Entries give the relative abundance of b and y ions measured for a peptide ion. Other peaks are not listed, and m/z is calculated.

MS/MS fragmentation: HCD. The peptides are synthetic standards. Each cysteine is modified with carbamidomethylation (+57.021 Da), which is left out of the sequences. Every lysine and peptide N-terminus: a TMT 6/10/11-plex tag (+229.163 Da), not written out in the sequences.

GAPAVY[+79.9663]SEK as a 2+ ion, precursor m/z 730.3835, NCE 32
287.192|190 [b1] 358.229|999 [b2] 376.276|450 [y1] 526.319|150 [b4] 551.773|240 [y7 2+] 592.350|110 [y3] 625.387|100 [b5] 835.380|200 [y4]
934.448|110 [y5] 1005.486|80 [y6] 1102.538|809 [y7] 1173.575|70 [y8]

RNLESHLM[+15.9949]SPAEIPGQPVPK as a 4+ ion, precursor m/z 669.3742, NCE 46
237.168|60 [y2 2+] 376.276|160 [y1] 386.271|20 [b1] 409.555|10 [b8 3+] 415.240|20 [b5 2+] 438.566|20 [b9 3+] 473.328|999 [y2] 483.770|200 [b6 2+]
540.312|160 [b7 2+] 572.397|30 [y3] 613.398|10 [b3] 613.829|90 [b8 2+] 657.345|50 [b9 2+] 669.450|100 [y4] 705.872|20 [b10 2+] 741.390|40 [b11 2+]
742.441|40 [b4] 805.912|50 [b12 2+] 829.473|20 [b5] 966.532|30 [b6] 1079.616|20 [b7]

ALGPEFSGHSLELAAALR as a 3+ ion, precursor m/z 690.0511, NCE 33
175.119|310 [y1] 301.207|110 [b1] 414.291|230 [b2] 430.277|140 [y4] 471.313|240 [b3] 501.314|290 [y5] 540.812|430 [y10 2+] 563.298|579 [b9 2+]
569.322|180 [y11 2+] 606.814|799 [b10 2+] 612.838|80 [y12 2+] 614.398|320 [y6] 663.356|230 [b11 2+] 686.373|290 [y13 2+] 697.408|609 [b5] 727.878|420 [b12 2+]
743.441|509 [y7] 784.420|240 [b13 2+] 799.420|90 [y15 2+] 819.938|150 [b14 2+] 844.477|200 [b6] 855.457|170 [b15 2+] 856.525|739 [y8] 890.975|110 [b16 2+]
931.509|220 [b7] 943.557|999 [y9] 988.530|569 [b8] 1080.616|80 [y10]

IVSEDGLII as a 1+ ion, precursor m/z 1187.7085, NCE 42
343.254|999 [b1] 442.323|370 [b2] 529.355|170 [b3] 658.397|90 [b4] 773.424|390 [b5] 830.446|250 [b6] 943.530|20 [b7]

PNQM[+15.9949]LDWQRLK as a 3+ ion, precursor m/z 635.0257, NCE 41
323.234|30 [y3 2+] 327.223|10 [b1] 376.276|380 [y1] 387.263|50 [y4 2+] 441.266|150 [b2] 480.303|999 [y5 2+] 489.360|330 [y2] 537.817|40 [y6 2+]
569.324|210 [b3] 594.359|80 [y7 2+] 645.461|30 [y3] 716.360|30 [b4] 773.519|30 [y4] 829.444|30 [b5] 944.471|60 [b6] 959.599|130 [y5]
1074.626|50 [y6] 1187.710|40 [y7]

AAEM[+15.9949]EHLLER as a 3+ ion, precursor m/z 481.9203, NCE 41
175.119|539 [y1] 301.207|210 [b1] 304.162|150 [y2] 334.198|240 [y5 2+] 372.244|450 [b2] 417.246|669 [y3] 457.716|80 [b6 2+] 501.287|829 [b3]
530.330|999 [y4] 648.322|90 [b4] 667.389|340 [y5] 777.365|100 [b5] 796.431|80 [y6]

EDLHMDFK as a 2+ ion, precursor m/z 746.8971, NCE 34
359.213|190 [b1] 376.276|230 [y1] 453.739|40 [y5 2+] 474.240|999 [b2] 523.344|999 [y2] 587.324|370 [b3] 638.371|310 [y3] 724.383|320 [b4]
769.412|340 [y4] 855.423|180 [b5] 906.471|330 [y5] 970.450|749 [b6] 1019.555|310 [y6] 1117.519|150 [b7] 1134.582|130 [y7]

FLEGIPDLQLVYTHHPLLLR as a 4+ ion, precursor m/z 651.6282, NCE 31
175.119|66 [y1] 288.203|22 [y2] 306.216|22 [y5 2+] 374.745|33 [y6 2+] 377.239|44 [b1] 401.287|11 [y3] 443.275|33 [y7 2+] 490.323|77 [b2]
493.798|33 [y8 2+] 575.330|121 [y9 2+] 605.681|549 [y15 3+] 611.424|307 [y5] 619.365|99 [b3] 624.864|198 [y10 2+] 676.387|999 [b4] 681.406|307 [y11 2+]
745.436|165 [y12 2+] 748.483|154 [y6] 789.471|790 [b5] 801.978|176 [y13 2+] 859.491|176 [y14 2+] 885.542|88 [y7] 908.017|538 [y15 2+] 986.589|66 [y8]
1001.551|121 [b7] 1114.635|33 [b8] 1149.653|143 [y9] 1248.721|66 [y10] 1361.805|22 [y11]

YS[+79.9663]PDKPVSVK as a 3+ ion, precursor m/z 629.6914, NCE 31
376.276|220 [y1] 379.752|10 [y5 2+] 393.234|150 [b1] 475.344|70 [y2] 558.381|999 [y6 2+] 560.232|80 [b2] 562.376|210 [y3] 565.288|110 [b5 2+]
615.895|30 [y7 2+] 661.445|40 [y4] 663.349|10 [b7 2+] 664.421|609 [y8 2+] 747.920|10 [y9 2+] 758.497|260 [y5] 772.312|90 [b4]

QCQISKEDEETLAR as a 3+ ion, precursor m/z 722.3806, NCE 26
175.119|500 [y1] 460.288|250 [y4] 718.373|500 [y6] 724.384|999 [b8 2+] 788.906|250 [b9 2+] 853.427|500 [b10 2+] 904.456|500 [y13 2+] 996.011|500 [b13 2+]

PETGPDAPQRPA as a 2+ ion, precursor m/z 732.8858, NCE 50
187.108|420 [y2] 343.209|100 [y3] 456.266|480 [b2] 471.267|90 [y4] 557.313|220 [b3] 568.320|380 [y5] 614.335|280 [b4] 639.357|999 [y6]
711.387|30 [b5] 826.414|859 [b6] 851.437|30 [y8] 897.452|160 [b7] 908.458|50 [y9] 994.504|20 [b8] 1009.506|80 [y10] 1122.563|30 [b9]

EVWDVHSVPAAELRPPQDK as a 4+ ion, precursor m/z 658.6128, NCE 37
358.711|20 [y4 2+] 359.213|130 [b1] 376.276|200 [y1] 407.237|60 [y5 2+] 458.281|140 [b2] 485.288|10 [y6 2+] 491.303|30 [y2] 498.261|90 [b6 2+]
541.777|30 [b7 2+] 541.830|70 [y7 2+] 606.351|20 [y8 2+] 619.361|20 [y3] 641.869|40 [y9 2+] 644.361|60 [b3] 677.388|60 [y10 2+] 716.414|80 [y4]
725.914|460 [y11 2+] 759.387|999 [b4] 775.449|40 [y12 2+] 813.467|230 [y5] 818.965|70 [y13 2+] 858.456|410 [b5] 1278.668|20 [b9] 1282.732|10 [y9]
1450.822|20 [y11]

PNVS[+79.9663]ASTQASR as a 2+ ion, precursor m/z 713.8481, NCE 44
175.119|999 [y1] 262.151|110 [y2] 333.188|120 [y3] 441.266|400 [b2] 461.247|150 [y4] 540.334|200 [b3] 562.294|120 [y5] 649.326|100 [y6]
720.363|170 [y7]